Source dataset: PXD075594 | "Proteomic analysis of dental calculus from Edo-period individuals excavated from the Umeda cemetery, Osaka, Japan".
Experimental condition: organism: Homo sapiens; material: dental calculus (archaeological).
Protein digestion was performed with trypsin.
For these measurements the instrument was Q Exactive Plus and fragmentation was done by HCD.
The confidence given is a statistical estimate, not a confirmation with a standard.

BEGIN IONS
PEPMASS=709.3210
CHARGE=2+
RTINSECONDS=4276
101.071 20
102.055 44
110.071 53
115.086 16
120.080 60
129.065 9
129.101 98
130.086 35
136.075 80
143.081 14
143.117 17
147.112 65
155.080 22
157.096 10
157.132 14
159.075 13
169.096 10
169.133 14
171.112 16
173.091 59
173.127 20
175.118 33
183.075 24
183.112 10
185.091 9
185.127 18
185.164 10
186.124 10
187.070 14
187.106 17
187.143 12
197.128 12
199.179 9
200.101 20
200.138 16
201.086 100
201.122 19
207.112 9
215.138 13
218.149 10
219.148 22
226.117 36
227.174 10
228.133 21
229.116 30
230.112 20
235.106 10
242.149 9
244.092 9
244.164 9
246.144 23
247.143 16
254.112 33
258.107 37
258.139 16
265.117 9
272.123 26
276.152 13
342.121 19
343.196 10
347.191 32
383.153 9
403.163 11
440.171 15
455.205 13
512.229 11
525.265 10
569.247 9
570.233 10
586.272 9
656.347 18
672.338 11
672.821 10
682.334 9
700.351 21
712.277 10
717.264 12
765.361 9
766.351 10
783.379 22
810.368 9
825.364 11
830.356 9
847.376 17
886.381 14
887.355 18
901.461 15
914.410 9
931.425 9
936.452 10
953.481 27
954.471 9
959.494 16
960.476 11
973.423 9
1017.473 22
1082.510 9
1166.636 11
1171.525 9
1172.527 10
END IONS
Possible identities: {"EAAEGIM(+15.99)GHM(+15.99)INL": "fairly confident, 90%"}
Mods: oxidation on M7 and oxidation on M10
Elemental formula: C58H96N16O21S2
Calculated mass: 1416.6377 Da
Precursor mass error: -7.3 ppm
Matched intensity: 34%
Bonds covered: 7 of 12
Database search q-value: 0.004
Peaks accounted for:
102.055 a1
110.071 Imm-H
173.091 a2
183.075 b2-H2O
201.086 b2
228.133 y2-H2O
229.116 y2-NH3
246.144 y2
254.112 b3-H2O
258.107 AEG internal
272.123 b3
342.121 M(+15.99)GH internal
383.153 b4-H2O
440.171 b5-H2O
455.205 IM(+15.99)GH internal
512.229 HM(+15.99)IN internal
700.351 y6
783.379 y7-CH4SO
830.356 y7-NH3
847.376 y7
953.481 y9-CH4SO
960.476 y8
1017.473 y9
1172.527 b11